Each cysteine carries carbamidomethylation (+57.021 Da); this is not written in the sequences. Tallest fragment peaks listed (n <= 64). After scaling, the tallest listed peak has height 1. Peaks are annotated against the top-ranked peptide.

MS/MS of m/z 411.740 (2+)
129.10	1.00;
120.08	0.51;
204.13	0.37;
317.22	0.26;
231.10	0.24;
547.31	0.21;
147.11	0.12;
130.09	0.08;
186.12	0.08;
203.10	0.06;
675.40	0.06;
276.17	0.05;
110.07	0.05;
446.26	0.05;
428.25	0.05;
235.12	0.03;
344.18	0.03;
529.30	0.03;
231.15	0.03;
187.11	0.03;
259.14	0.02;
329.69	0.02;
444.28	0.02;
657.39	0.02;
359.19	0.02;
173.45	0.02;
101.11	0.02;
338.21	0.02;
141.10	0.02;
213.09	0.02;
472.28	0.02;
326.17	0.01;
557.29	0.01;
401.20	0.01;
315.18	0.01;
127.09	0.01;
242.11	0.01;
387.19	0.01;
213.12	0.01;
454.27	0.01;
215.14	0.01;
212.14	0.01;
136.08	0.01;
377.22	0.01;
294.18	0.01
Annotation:
147.11: y_1 +K
204.13: y_2 +G
317.22: y_3 +I
446.26: y_4 +E
547.31: y_5 +T
675.40: y_6 +K
338.21: y_6 2+
276.17: b_2 +FK
377.22: b_3 +T
129.10: y_1-H2O
130.09: y_1-NH3
186.12: y_2-H2O
187.11: y_2-NH3
428.25: y_4-H2O
529.30: y_5-H2O
657.39: y_6-H2O
329.69: y_6-NH3 2+
259.14: b_2-NH3
203.10: internal TE-CO
213.09: internal TE-H2O
231.10: internal TE
326.17: internal TEI-H2O
344.18: internal TEI
359.19: internal KTE
401.20: internal TEIG
472.28: internal KTEI
101.11: immonium K
120.08: immonium F
ID: FKTEIGK
How sure: probable, 90%
Close rivals: none close
Elemental formula: C38H63N9O11; Intensity explained: 92%; Bond coverage: 6 of 6; Residues whose order the peaks leave open: none

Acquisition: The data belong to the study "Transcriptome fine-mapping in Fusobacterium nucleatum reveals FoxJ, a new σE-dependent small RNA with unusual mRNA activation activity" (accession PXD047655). The sample was obtained from Fusobacterium nucleatum subsp. nucleatum ATCC 23726. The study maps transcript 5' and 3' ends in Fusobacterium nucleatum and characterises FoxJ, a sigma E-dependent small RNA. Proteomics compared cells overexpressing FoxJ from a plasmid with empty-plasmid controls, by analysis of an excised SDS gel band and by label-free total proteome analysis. Conditions of this sample: strain: ATCC 23726; material: cells; genome: NZ_CP028109.1. Digestion was done with trypsin. Note that the data were acquired on Orbitrap Fusion with HCD fragmentation.